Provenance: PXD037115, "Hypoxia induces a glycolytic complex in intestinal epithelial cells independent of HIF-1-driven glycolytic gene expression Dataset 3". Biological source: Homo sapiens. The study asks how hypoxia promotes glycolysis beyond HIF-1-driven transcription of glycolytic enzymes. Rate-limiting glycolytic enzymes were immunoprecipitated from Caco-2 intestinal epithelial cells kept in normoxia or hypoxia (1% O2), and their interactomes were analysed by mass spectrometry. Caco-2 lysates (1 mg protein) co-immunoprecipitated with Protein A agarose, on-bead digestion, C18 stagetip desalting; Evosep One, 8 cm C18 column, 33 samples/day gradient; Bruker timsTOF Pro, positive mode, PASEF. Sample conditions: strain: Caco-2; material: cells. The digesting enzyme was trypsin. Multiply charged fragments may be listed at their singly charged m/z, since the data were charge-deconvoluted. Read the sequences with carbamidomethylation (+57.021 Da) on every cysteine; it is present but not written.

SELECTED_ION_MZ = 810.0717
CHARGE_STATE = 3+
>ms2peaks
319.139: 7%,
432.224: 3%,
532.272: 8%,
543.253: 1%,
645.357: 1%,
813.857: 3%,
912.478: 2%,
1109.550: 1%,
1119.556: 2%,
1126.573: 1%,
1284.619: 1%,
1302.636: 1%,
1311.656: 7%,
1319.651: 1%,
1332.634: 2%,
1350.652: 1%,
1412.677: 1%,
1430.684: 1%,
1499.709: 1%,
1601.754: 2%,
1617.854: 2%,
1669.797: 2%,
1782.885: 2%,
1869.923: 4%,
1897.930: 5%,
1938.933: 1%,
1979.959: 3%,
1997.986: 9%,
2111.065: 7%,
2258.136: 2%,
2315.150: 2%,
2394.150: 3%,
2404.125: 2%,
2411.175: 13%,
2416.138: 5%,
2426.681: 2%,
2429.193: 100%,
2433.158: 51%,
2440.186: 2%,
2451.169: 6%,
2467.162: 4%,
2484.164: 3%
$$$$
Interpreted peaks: none
First choice: no peptide assigned
Observed mass: 2427.193 Da